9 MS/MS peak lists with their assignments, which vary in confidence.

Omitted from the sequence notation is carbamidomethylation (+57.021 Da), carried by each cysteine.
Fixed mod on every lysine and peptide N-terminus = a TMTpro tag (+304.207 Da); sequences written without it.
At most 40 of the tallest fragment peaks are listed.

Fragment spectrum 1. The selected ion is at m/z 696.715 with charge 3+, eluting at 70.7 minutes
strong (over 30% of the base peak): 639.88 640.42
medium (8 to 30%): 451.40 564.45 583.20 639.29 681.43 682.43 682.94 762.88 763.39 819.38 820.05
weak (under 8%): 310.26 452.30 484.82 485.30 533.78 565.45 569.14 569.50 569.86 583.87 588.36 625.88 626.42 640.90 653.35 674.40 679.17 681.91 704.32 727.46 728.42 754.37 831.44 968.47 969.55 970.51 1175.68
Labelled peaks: 451.40 is y1, 564.45 is y2, 727.46 is y3, 1175.68 is b8, 588.36 is b8++, 681.43 is b9++, 762.88 is b10++, 819.38 is b11++, 452.30 is y1 isotope, 565.45 is y2 isotope, 728.42 is y3 isotope
First choice: GLQQQNSDWYLK
Probability correct: 0.90
Neutral mass: 2087.123 Da

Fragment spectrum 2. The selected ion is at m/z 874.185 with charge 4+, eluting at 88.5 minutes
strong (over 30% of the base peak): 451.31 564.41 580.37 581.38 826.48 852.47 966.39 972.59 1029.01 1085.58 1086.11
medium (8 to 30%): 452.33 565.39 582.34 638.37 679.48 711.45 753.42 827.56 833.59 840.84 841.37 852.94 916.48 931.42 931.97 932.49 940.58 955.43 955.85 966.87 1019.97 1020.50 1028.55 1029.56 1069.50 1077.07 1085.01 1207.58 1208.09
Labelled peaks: 451.31 is y1, 580.37 is y2, 679.48 is y3, 931.42 is y13++, 852.47 is b13++, 1069.50 is b16++, 1207.58 is b18++, 452.33 is y1 isotope, 581.38 is y2 isotope
First choice: LENEGDSLLQTQACLCYICAGNVEK
Probability correct: 0.60
Neutral mass: 3492.711 Da

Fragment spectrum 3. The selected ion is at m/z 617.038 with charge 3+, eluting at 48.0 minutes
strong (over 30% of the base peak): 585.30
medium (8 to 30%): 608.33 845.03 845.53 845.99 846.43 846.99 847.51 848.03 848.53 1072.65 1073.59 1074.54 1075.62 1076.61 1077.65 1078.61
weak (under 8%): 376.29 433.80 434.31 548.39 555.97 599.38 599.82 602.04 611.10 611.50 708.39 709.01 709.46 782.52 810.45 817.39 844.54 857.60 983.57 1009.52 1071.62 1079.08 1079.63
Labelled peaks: 983.57 is y6, 708.39 is y7++, 433.80 is b2++, 555.97 is b4++, 599.38 is b5++
First choice: EKPFSNSK
Probability correct: 0.90
Neutral mass: 1848.092 Da

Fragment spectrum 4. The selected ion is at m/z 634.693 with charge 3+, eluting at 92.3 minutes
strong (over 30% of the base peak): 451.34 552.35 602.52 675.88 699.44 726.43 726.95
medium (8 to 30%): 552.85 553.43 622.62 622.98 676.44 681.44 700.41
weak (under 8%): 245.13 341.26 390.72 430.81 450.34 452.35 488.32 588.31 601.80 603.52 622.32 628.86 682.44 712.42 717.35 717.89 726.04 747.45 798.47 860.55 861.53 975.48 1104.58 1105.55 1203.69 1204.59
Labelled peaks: 451.34 is y1, 552.35 is y2, 699.44 is y3, 676.44 is b3, 747.45 is b4, 860.55 is b5, 430.81 is b5++, 975.48 is b6, 488.32 is b6++, 1104.58 is b7, 552.85 is b7++, 1203.69 is b8, 602.52 is b8++, 675.88 is b9++, 726.43 is b10++, 681.44 is y3-H2O, 726.04 is y10-H2O++, 628.86 is precursor-H2O+++, 452.35 is y1 isotope, 700.41 is y3 isotope, 861.53 is b5 isotope, 1105.55 is b7 isotope, 1204.59 is b8 isotope
First choice: ELEALDEVFTK
Probability correct: 0.99
Neutral mass: 1901.057 Da

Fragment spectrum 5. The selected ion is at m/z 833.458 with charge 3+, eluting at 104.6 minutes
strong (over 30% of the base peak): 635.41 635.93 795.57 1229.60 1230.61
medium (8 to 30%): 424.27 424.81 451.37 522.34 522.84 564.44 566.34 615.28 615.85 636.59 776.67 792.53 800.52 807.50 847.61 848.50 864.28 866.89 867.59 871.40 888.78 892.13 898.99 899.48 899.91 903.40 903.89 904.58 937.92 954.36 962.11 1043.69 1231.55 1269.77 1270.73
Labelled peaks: 451.37 is y1, 564.44 is y2, 847.61 is y4, 424.27 is y4++, 1043.69 is y6, 522.34 is y6++, 1269.77 is y8, 635.41 is y8++, 954.36 is y13++, 1229.60 is b7, 615.28 is b7++, 848.50 is y4 isotope
First choice: WTYDPYVPEPVPWLK
Probability correct: 0.90
Neutral mass: 2497.352 Da

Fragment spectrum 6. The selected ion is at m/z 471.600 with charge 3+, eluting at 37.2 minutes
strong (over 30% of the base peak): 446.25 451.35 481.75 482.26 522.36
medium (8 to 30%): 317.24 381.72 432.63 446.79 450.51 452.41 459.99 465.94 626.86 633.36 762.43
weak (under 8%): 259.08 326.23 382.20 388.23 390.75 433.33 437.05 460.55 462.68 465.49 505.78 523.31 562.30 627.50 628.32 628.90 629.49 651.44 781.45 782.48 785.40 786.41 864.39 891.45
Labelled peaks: 451.35 is y1, 522.36 is y2, 651.44 is y3, 326.23 is y3++, 390.75 is y4++, 562.30 is b2, 633.36 is b3, 762.43 is b4, 891.45 is b5, 446.25 is b5++, 481.75 is b6++, 317.24 is b3++ or y3-H2O++, 381.72 is b4++ or y4-H2O++, 465.94 is precursor-H2O+++, 452.41 is y1 isotope, 523.31 is y2 isotope
First choice: QEAEEAK
Probability correct: 0.99
Neutral mass: 1411.778 Da

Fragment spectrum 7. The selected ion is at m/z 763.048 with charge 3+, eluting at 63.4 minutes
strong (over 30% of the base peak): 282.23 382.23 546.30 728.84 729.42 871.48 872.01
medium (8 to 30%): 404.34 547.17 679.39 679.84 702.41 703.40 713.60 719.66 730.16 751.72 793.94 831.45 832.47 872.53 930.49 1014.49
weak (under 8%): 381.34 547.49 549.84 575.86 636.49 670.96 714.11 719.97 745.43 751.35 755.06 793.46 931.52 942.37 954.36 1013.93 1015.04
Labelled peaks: 546.30 is y5, 702.41 is y6, 831.45 is y7, 930.49 is y8, 549.84 is y10++, 942.37 is y18++, 404.34 is b1, 679.39 is b11++, 728.84 is b12++, 793.46 is b13++, 871.48 is b14++, 1014.49 is b17++, 719.97 is b12-H2O++, 547.17 is y5 isotope, 703.40 is y6 isotope, 931.52 is y8 isotope
First choice: VPDASQDDGPAVERPSTEL
Probability correct: 0.90
Neutral mass: 2286.122 Da

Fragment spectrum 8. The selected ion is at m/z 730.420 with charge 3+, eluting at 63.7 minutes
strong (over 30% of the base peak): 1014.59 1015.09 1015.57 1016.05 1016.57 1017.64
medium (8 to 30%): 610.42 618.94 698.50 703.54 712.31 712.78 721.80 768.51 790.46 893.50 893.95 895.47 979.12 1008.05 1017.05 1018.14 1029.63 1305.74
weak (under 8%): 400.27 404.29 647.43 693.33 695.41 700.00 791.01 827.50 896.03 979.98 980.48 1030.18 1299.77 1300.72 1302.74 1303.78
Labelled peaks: 400.27 is y4, 610.42 is y6, 618.94 is y9++, 647.43 is y10++, 893.50 is y14++, 404.29 is b1, 790.46 is b9++, 895.47 is b11++, 1008.05 is b14++
First choice: VFQGCGPPKPLPAGR
Probability correct: 0.90
Neutral mass: 2188.238 Da

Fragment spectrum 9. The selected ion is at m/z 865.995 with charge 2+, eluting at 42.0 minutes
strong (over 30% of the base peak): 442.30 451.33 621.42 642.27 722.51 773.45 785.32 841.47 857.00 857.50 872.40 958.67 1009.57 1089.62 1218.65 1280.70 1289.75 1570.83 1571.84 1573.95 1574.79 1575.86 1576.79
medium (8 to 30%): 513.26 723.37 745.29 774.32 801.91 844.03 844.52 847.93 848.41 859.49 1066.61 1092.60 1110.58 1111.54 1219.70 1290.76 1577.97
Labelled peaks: 451.33 is y1, 621.42 is y3, 722.51 is y4, 859.49 is y5, 958.67 is y6, 1089.62 is y7, 1218.65 is y8, 1289.75 is y9, 442.30 is b1, 513.26 is b2, 642.27 is b3, 773.45 is b4, 872.40 is b5, 1009.57 is b6, 1110.58 is b7, 1280.70 is b9, 1092.60 is b7-H2O, 745.29 is a4, 844.52 is a5, 857.00 is precursor-H2O++, 723.37 is y4 isotope, 774.32 is b4 isotope, 1111.54 is b7 isotope, 1219.70 is y8 isotope, 1290.76 is y9 isotope
First choice: HAEMVHTGLK
Probability correct: 0.99
Neutral mass: 1729.975 Da

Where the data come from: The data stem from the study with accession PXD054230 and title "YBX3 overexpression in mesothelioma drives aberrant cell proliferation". The sample derives from Homo sapiens. Experimental condition: material: cultured cells; mixed conditions: mesothelioma patient-derived cell lines 7T, 8T, 13T and healthy primary control cells. The sample was digested using trypsin. Fragmentation by CID; spectra measured on Orbitrap Fusion Lumos. Fragments were measured at unit resolution, so match them within 0.5 m/z.